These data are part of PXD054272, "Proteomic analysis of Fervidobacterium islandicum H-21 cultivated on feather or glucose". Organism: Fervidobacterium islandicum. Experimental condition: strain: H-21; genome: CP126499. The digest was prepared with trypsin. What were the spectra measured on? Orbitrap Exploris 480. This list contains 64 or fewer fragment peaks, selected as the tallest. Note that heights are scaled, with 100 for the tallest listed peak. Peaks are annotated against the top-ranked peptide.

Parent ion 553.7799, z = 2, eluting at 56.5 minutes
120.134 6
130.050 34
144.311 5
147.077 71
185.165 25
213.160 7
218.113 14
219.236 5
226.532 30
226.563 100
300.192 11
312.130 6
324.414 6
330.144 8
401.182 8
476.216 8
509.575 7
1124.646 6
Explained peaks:
ion	m/z
y1-NH3	130.050
y1	147.077
a2	185.165
b2	213.160
y2	218.113
b3	300.192
y5-H2O	401.182
y6	476.216
Sequence: IVSMSLGGSGAQ (prob. 90%)
Precursor error: +1.3 ppm
Matched intensity: 50%
From protein: S8 family serine peptidase (NA23_05775, A0AAI8CLQ9)
Precursor neutral mass: 1105.545 Da
Cleavage: one end was not made by the enzyme
Order not shown by the fragments: I1-V2, M4-L6, G7-G10